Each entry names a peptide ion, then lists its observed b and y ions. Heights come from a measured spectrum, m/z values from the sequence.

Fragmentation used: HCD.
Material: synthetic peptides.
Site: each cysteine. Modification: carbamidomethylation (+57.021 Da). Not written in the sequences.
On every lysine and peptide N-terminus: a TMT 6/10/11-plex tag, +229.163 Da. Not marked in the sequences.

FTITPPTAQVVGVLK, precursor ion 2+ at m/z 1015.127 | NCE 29
MZ: 376.276 | ab: 150 | annotation: y1
MZ: 377.239 | ab: 140 | annotation: b1
MZ: 478.286 | ab: 150 | annotation: b2
MZ: 489.360 | ab: 130 | annotation: y2
MZ: 588.428 | ab: 20 | annotation: y3
MZ: 591.370 | ab: 350 | annotation: b3
MZ: 645.450 | ab: 170 | annotation: y4
MZ: 669.421 | ab: 370 | annotation: y11++
MZ: 692.418 | ab: 999 | annotation: b4
MZ: 719.945 | ab: 30 | annotation: y12++
MZ: 744.518 | ab: 90 | annotation: y5
MZ: 843.586 | ab: 40 | annotation: y6
MZ: 971.645 | ab: 50 | annotation: y7
MZ: 987.571 | ab: 30 | annotation: b7
MZ: 1042.682 | ab: 30 | annotation: y8
MZ: 1058.608 | ab: 30 | annotation: b8
MZ: 1143.730 | ab: 20 | annotation: y9
MZ: 1186.667 | ab: 30 | annotation: b9
MZ: 1240.783 | ab: 90 | annotation: y10
MZ: 1285.735 | ab: 50 | annotation: b10
MZ: 1337.835 | ab: 829 | annotation: y11
MZ: 1384.804 | ab: 70 | annotation: b11
MZ: 1438.883 | ab: 240 | annotation: y12
MZ: 1441.825 | ab: 20 | annotation: b12
MZ: 1540.894 | ab: 50 | annotation: b13
MZ: 1551.967 | ab: 50 | annotation: y13
MZ: 1653.015 | ab: 70 | annotation: y14
MZ: 1653.978 | ab: 80 | annotation: b14

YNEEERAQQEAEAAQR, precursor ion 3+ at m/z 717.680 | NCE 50
MZ: 175.119 | ab: 999 | annotation: y1
MZ: 303.178 | ab: 110 | annotation: y2
MZ: 374.215 | ab: 120 | annotation: y3
MZ: 393.234 | ab: 380 | annotation: b1
MZ: 445.252 | ab: 370 | annotation: y4
MZ: 507.276 | ab: 460 | annotation: b2
MZ: 525.756 | ab: 60 | annotation: b6++
MZ: 561.275 | ab: 30 | annotation: b7++
MZ: 574.294 | ab: 80 | annotation: y5
MZ: 625.304 | ab: 110 | annotation: b8++
MZ: 629.318 | ab: 10 | annotation: y11++
MZ: 636.319 | ab: 480 | annotation: b3
MZ: 645.331 | ab: 220 | annotation: y6
MZ: 689.333 | ab: 90 | annotation: b9++
MZ: 753.855 | ab: 130 | annotation: b10++
MZ: 765.362 | ab: 360 | annotation: b4
MZ: 774.374 | ab: 100 | annotation: y7
MZ: 789.373 | ab: 40 | annotation: b11++
MZ: 894.404 | ab: 170 | annotation: b5
MZ: 902.433 | ab: 60 | annotation: y8
MZ: 1030.491 | ab: 40 | annotation: y9
MZ: 1101.528 | ab: 80 | annotation: y10

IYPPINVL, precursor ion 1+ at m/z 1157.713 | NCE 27
MZ: 231.170 | ab: 20 | annotation: y2
MZ: 343.254 | ab: 240 | annotation: b1
MZ: 506.318 | ab: 709 | annotation: b2
MZ: 555.350 | ab: 40 | annotation: y5
MZ: 603.370 | ab: 110 | annotation: b3
MZ: 652.403 | ab: 999 | annotation: y6
MZ: 813.507 | ab: 120 | annotation: b5
MZ: 815.466 | ab: 170 | annotation: y7
MZ: 927.550 | ab: 60 | annotation: b6
MZ: 1026.619 | ab: 60 | annotation: b7

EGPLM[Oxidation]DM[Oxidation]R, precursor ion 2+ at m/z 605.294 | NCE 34
MZ: 175.119 | ab: 108 | annotation: y1
MZ: 322.154 | ab: 999 | annotation: y2
MZ: 359.213 | ab: 205 | annotation: b1
MZ: 416.234 | ab: 72 | annotation: b2
MZ: 626.371 | ab: 72 | annotation: b4
MZ: 773.406 | ab: 24 | annotation: b5
MZ: 851.375 | ab: 24 | annotation: y7
MZ: 888.433 | ab: 253 | annotation: b6

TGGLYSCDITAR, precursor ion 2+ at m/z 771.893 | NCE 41
MZ: 175.119 | ab: 869 | annotation: y1
MZ: 246.156 | ab: 170 | annotation: y2
MZ: 331.218 | ab: 210 | annotation: b1
MZ: 347.204 | ab: 160 | annotation: y3
MZ: 388.239 | ab: 140 | annotation: b2
MZ: 445.261 | ab: 430 | annotation: b3
MZ: 460.288 | ab: 999 | annotation: y4
MZ: 558.345 | ab: 709 | annotation: b4
MZ: 575.315 | ab: 80 | annotation: y5
MZ: 721.408 | ab: 420 | annotation: b5
MZ: 735.345 | ab: 40 | annotation: y6
MZ: 808.440 | ab: 190 | annotation: b6
MZ: 822.377 | ab: 110 | annotation: y7
MZ: 968.471 | ab: 60 | annotation: b7
MZ: 985.441 | ab: 100 | annotation: y8
MZ: 1083.498 | ab: 589 | annotation: b8
MZ: 1098.525 | ab: 30 | annotation: y9
MZ: 1155.546 | ab: 30 | annotation: y10
MZ: 1196.582 | ab: 40 | annotation: b9
MZ: 1212.568 | ab: 130 | annotation: y11
MZ: 1297.630 | ab: 20 | annotation: b10

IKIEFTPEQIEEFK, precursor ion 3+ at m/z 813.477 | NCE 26
MZ: 343.254 | ab: 40 | annotation: b1
MZ: 350.760 | ab: 40 | annotation: b2++
MZ: 376.276 | ab: 250 | annotation: y1
MZ: 407.302 | ab: 60 | annotation: b3++
MZ: 447.760 | ab: 10 | annotation: y5++
MZ: 471.823 | ab: 230 | annotation: b4++
MZ: 511.790 | ab: 50 | annotation: y6++
MZ: 523.344 | ab: 310 | annotation: y2
MZ: 545.357 | ab: 220 | annotation: b5++
MZ: 595.881 | ab: 999 | annotation: b6++
MZ: 624.837 | ab: 539 | annotation: y8++
MZ: 644.407 | ab: 20 | annotation: b7++
MZ: 652.387 | ab: 350 | annotation: y3
MZ: 675.361 | ab: 80 | annotation: y9++
MZ: 700.512 | ab: 20 | annotation: b2
MZ: 708.929 | ab: 380 | annotation: b8++
MZ: 772.958 | ab: 959 | annotation: b9++
MZ: 781.429 | ab: 739 | annotation: y4
MZ: 829.500 | ab: 739 | annotation: b10++
MZ: 894.021 | ab: 490 | annotation: b11++
MZ: 894.513 | ab: 619 | annotation: y5
MZ: 942.639 | ab: 40 | annotation: b4
MZ: 958.543 | ab: 400 | annotation: b12++
MZ: 1022.572 | ab: 150 | annotation: y6
MZ: 1032.077 | ab: 110 | annotation: b13++
MZ: 1048.588 | ab: 50 | annotation: y13++
MZ: 1089.707 | ab: 80 | annotation: b5
MZ: 1151.615 | ab: 50 | annotation: y7
MZ: 1190.755 | ab: 340 | annotation: b6
MZ: 1248.667 | ab: 400 | annotation: y8
MZ: 1349.715 | ab: 70 | annotation: y9
MZ: 1416.850 | ab: 50 | annotation: b8
MZ: 1496.783 | ab: 50 | annotation: y10
MZ: 1544.909 | ab: 20 | annotation: b9

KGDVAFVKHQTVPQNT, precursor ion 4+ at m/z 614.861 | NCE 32
MZ: 120.066 | ab: 50 | annotation: y1
MZ: 234.108 | ab: 60 | annotation: y2
MZ: 362.167 | ab: 20 | annotation: y3
MZ: 380.242 | ab: 110 | annotation: b3++
MZ: 459.220 | ab: 410 | annotation: y4
MZ: 465.295 | ab: 30 | annotation: b5++
MZ: 511.664 | ab: 70 | annotation: b8+++
MZ: 538.829 | ab: 40 | annotation: b6++
MZ: 557.350 | ab: 190 | annotation: b9+++
MZ: 588.363 | ab: 50 | annotation: b7++
MZ: 600.036 | ab: 270 | annotation: b10+++
MZ: 633.719 | ab: 709 | annotation: b11+++
MZ: 666.742 | ab: 999 | annotation: b12+++
MZ: 741.779 | ab: 140 | annotation: b14+++
MZ: 766.992 | ab: 50 | annotation: b8++
MZ: 779.793 | ab: 30 | annotation: b15+++
MZ: 835.521 | ab: 30 | annotation: b9++

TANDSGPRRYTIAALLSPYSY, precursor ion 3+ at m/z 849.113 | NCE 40
MZ: 182.081 | ab: 310 | annotation: y1
MZ: 269.113 | ab: 360 | annotation: y2
MZ: 331.218 | ab: 120 | annotation: b1
MZ: 402.255 | ab: 70 | annotation: b2
MZ: 432.177 | ab: 60 | annotation: y3
MZ: 514.770 | ab: 20 | annotation: b8++
MZ: 516.298 | ab: 100 | annotation: b3
MZ: 529.229 | ab: 160 | annotation: y4
MZ: 592.820 | ab: 30 | annotation: b9++
MZ: 616.261 | ab: 40 | annotation: y5
MZ: 631.325 | ab: 999 | annotation: b4
MZ: 718.357 | ab: 40 | annotation: b5
MZ: 724.876 | ab: 20 | annotation: b11++
MZ: 759.404 | ab: 40 | annotation: y13++
MZ: 775.378 | ab: 50 | annotation: b6
MZ: 781.418 | ab: 30 | annotation: b12++
MZ: 816.936 | ab: 120 | annotation: b13++
MZ: 852.455 | ab: 250 | annotation: b14++
MZ: 885.981 | ab: 20 | annotation: y15++
MZ: 908.997 | ab: 170 | annotation: b15++
MZ: 914.491 | ab: 10 | annotation: y16++
MZ: 958.007 | ab: 120 | annotation: y17++
MZ: 965.539 | ab: 60 | annotation: b16++
MZ: 1009.055 | ab: 40 | annotation: b17++
MZ: 1028.532 | ab: 20 | annotation: b8
MZ: 1057.581 | ab: 20 | annotation: b18++

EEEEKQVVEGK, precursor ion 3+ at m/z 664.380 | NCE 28
MZ: 359.213 | ab: 160 | annotation: b1
MZ: 376.276 | ab: 110 | annotation: y1
MZ: 433.297 | ab: 410 | annotation: y2
MZ: 488.255 | ab: 140 | annotation: b2
MZ: 552.303 | ab: 240 | annotation: b5++
MZ: 562.340 | ab: 420 | annotation: y3
MZ: 616.332 | ab: 609 | annotation: b6++
MZ: 617.298 | ab: 160 | annotation: b3
MZ: 623.400 | ab: 420 | annotation: y7++
MZ: 661.408 | ab: 500 | annotation: y4
MZ: 665.866 | ab: 999 | annotation: b7++
MZ: 687.922 | ab: 260 | annotation: y8++
MZ: 715.401 | ab: 529 | annotation: b8++
MZ: 746.341 | ab: 140 | annotation: b4
MZ: 752.443 | ab: 150 | annotation: y9++
MZ: 760.477 | ab: 140 | annotation: y5
MZ: 779.922 | ab: 390 | annotation: b9++
MZ: 808.433 | ab: 70 | annotation: b10++
MZ: 816.964 | ab: 160 | annotation: y10++
MZ: 888.535 | ab: 60 | annotation: y6

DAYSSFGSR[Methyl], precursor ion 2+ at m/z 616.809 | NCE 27
MZ: 189.135 | ab: 799 | annotation: y1
MZ: 333.188 | ab: 70 | annotation: y3
MZ: 345.197 | ab: 999 | annotation: b1
MZ: 416.234 | ab: 420 | annotation: b2
MZ: 480.257 | ab: 70 | annotation: y4
MZ: 567.289 | ab: 170 | annotation: y5
MZ: 579.298 | ab: 360 | annotation: b3
MZ: 654.321 | ab: 270 | annotation: y6
MZ: 666.330 | ab: 210 | annotation: b4
MZ: 753.362 | ab: 240 | annotation: b5
MZ: 817.384 | ab: 240 | annotation: y7
MZ: 888.421 | ab: 480 | annotation: y8
MZ: 900.430 | ab: 220 | annotation: b6
MZ: 957.452 | ab: 200 | annotation: b7
MZ: 1044.484 | ab: 350 | annotation: b8